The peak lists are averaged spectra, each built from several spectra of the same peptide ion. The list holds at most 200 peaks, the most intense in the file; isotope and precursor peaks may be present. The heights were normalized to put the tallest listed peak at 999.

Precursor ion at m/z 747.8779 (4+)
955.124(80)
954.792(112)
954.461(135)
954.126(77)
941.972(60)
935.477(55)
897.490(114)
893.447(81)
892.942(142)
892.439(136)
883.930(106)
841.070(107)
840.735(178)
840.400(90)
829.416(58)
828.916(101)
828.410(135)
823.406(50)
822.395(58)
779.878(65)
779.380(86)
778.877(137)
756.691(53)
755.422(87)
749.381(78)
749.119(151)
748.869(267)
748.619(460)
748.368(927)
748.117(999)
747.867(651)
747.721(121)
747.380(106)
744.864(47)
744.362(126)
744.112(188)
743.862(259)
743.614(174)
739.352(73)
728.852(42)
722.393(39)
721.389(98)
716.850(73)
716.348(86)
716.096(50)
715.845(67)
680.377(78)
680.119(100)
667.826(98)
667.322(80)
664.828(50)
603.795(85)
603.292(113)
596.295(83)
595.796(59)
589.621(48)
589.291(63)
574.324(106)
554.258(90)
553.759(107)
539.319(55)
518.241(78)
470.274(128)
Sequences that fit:
* KPMIPHSEDAVQVTQHFANHFISQAR [probable]
Molecular formula: C132H202N40O38S | Share of listed intensity explained: 81% | Backbone bonds with an ion: 10 of 25
Peak annotations: b4 = 470.274, b9++ = 518.241, b10++ = 553.759, b10++ isotope = 554.258, y5 = 574.324, y10++ = 595.796, y10++ isotope = 596.295, b11++ = 603.292, b11++ isotope = 603.795, b12++ = 667.322, b12++ isotope = 667.826, y25++++ = 715.845, y25++++ isotope = 716.096, y25++++ 2nd isotope = 716.348, y6 = 721.389, y6 isotope = 722.393, parent-NH3++++ = 743.614, parent-NH3++++ isotope = 743.862, parent-NH3++++ 2nd isotope = 744.112, parent-NH3++++ 3rd isotope = 744.362, parent++++ = 747.867, parent++++ isotope = 748.117, parent++++ 2nd isotope = 748.368, parent++++ 3rd isotope = 748.619, b20+++ = 756.691, y13++ = 778.877, y13++ isotope = 779.380, y13++ 2nd isotope = 779.878, b15-H2O++ = 822.395, y14++ = 828.410, y14++ isotope = 828.916, y14++ 2nd isotope = 829.416, y22+++ = 840.400, y22+++ isotope = 840.735, y22+++ 2nd isotope = 841.070, y15-NH3++ = 883.930, y15++ = 892.439, y15++ isotope = 892.942, y15++ 2nd isotope = 893.447, y16++ = 941.972, y25+++ = 954.126, y25+++ isotope = 954.461, y25+++ 2nd isotope = 954.792, y25+++ 3rd isotope = 955.124

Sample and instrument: The biological source of the sample is Zea mays. Ion dissociation was performed by CID.